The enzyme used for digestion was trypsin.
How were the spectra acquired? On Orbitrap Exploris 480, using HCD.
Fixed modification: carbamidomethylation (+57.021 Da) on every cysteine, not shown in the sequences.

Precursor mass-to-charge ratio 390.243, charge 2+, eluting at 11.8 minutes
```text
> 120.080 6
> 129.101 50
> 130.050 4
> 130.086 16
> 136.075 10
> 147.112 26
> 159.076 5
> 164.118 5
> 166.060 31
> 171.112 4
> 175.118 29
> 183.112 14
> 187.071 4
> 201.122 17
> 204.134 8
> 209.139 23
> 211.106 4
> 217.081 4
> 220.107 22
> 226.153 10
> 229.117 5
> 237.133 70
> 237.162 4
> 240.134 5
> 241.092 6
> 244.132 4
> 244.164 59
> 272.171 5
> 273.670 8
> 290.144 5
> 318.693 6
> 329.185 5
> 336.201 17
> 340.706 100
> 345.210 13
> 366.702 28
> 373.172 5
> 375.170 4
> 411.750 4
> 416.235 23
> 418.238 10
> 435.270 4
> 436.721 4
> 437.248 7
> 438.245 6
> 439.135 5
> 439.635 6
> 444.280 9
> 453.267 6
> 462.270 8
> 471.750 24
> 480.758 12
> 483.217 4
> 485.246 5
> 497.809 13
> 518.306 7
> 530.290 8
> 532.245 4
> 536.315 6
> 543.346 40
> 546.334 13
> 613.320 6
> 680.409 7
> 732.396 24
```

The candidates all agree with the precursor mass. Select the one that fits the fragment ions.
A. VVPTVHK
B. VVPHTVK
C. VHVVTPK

C
Looking at matched b and y ions, we get 3 for A, 3 for B and 11 for C.

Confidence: 99%
Assigned peaks:
ion	m/z
y6 2+	340.706
b2	237.133
y2	244.164
y1-H2O	129.101
y5	543.346
y1	147.112
a2	209.139
internal VT	201.122
b3	336.201
y1-NH3	130.086
internal VT-H2O	183.112
y3	345.210
y2-H2O	226.153
y4	444.280
b5-H2O	518.306
internal HVVT	437.248
y6	680.409
b5	536.315
b4	435.270